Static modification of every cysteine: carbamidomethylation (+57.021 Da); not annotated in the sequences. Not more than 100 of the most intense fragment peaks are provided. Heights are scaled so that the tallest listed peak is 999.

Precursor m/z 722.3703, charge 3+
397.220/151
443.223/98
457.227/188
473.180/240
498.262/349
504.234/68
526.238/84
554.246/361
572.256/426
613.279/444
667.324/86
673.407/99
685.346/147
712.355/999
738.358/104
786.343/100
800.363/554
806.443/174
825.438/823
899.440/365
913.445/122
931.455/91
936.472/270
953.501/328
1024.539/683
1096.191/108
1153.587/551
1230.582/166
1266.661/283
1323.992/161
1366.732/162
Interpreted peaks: 498.262 y4 | 613.279 y5 | 712.355 y6 | 825.438 y7 | 953.501 y8 | 1024.539 y9 | 1153.587 y10 | 1266.661 y11 | 572.256 b5 | 685.346 b6 | 800.363 b7 | 899.440 b8 | 936.472 y8-NH3 | 554.246 b5-H2O | 667.324 b6-H2O
Best candidate: EVDEVLDVLEAQIVDTSYK
Estimated confidence: 99%
Close rivals: none in contention
Modifications: none; Formula: C95H153N21O36; Error: +4.8 ppm; Explained intensity: 76%; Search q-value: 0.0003; Residues whose order the peaks leave open: E1-V5, T16-K19

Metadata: Species sampled: Arabidopsis thaliana. Experimental condition: strain: Col-0; time: 2.5 weeks growth; medium: soil, 16 hour photoperiod. The enzyme used for digestion was trypsin. Measurements were performed with Q Exactive as the instrument.